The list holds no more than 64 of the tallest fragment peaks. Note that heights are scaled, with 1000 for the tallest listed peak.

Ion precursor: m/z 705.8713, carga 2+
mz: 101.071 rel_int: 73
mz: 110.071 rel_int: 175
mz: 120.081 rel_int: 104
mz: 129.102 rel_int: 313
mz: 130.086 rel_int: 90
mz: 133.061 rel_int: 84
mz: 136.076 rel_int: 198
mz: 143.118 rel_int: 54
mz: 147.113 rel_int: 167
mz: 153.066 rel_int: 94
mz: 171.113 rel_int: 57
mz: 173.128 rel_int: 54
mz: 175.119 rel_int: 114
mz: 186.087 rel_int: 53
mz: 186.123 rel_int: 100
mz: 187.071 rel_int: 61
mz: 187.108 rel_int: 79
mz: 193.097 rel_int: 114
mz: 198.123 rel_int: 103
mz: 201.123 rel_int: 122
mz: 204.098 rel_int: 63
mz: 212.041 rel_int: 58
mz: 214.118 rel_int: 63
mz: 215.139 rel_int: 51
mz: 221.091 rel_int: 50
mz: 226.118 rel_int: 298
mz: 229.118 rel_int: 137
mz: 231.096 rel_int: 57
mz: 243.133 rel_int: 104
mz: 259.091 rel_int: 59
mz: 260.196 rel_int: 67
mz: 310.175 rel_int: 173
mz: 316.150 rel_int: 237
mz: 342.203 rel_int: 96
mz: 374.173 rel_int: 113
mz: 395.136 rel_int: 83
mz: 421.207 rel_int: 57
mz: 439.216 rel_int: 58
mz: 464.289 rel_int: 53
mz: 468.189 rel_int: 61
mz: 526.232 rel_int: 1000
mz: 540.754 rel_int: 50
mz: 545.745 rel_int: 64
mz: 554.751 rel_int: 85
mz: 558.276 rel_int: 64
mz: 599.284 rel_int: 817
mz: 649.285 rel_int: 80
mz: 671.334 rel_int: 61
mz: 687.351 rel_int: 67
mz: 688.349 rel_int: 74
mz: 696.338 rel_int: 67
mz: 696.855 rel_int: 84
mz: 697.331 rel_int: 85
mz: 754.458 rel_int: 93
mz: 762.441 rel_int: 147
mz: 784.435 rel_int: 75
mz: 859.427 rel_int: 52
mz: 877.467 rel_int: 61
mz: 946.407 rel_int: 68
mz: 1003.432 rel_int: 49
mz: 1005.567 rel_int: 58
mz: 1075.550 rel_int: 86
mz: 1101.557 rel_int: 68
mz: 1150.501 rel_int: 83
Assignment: GYGQKDPLIEYK - 0.55; or GYGQKDPLLEYK - 0.35
What each peak is for the first candidate:
- immonium Q, 101.071
- y1-H2O, 129.102
- y1-NH3, 130.086
- immonium Y, 136.076
- y1, 147.113
- a2, 193.097
- b2, 221.091
- y2, 310.175
- b6-H2O^2, 316.150
- y3-H2O, 421.207
- y3, 439.216
- b6, 649.285
- precursor-H2O^2, 696.855
- y6, 762.441
- b8, 859.427
- y7, 877.467
- y8, 1005.567
- b10, 1101.557

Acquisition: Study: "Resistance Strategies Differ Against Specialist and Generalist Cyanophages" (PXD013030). Sample conditions: organism: Synechococcus; treatment: cyanophage infection. Digestion was done with trypsin. Note that the data were acquired on Q Exactive with HCD fragmentation.